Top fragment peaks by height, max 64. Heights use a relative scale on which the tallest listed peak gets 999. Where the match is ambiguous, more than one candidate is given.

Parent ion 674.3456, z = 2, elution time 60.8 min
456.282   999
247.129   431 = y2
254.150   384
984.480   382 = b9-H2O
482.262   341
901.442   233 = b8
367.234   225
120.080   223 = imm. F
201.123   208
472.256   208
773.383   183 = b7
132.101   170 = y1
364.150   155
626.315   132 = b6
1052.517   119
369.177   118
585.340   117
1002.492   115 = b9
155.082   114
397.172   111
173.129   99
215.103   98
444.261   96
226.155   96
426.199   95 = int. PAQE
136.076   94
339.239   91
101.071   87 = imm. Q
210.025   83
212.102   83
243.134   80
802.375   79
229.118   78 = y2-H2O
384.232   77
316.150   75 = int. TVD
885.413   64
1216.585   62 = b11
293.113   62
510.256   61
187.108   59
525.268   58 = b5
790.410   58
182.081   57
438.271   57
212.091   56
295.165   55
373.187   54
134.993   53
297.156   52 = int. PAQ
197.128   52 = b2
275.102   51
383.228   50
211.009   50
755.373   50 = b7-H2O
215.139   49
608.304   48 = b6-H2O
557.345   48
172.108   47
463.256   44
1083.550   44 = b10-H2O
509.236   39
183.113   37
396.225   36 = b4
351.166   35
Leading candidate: VPAQETFQTVDL
Assignment confidence: 99%
Calculated mass: 1346.6718 Da
Precursor error: +3.6 ppm
Bonds covered: 9 of 11
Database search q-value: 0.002
Residues the ladder does not order: V1-P2, A3-Q4

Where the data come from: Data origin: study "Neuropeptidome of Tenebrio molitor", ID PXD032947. The sample comes from Tenebrio molitor. The experiment did not involve protease digestion of the sample. Recorded on Q Exactive.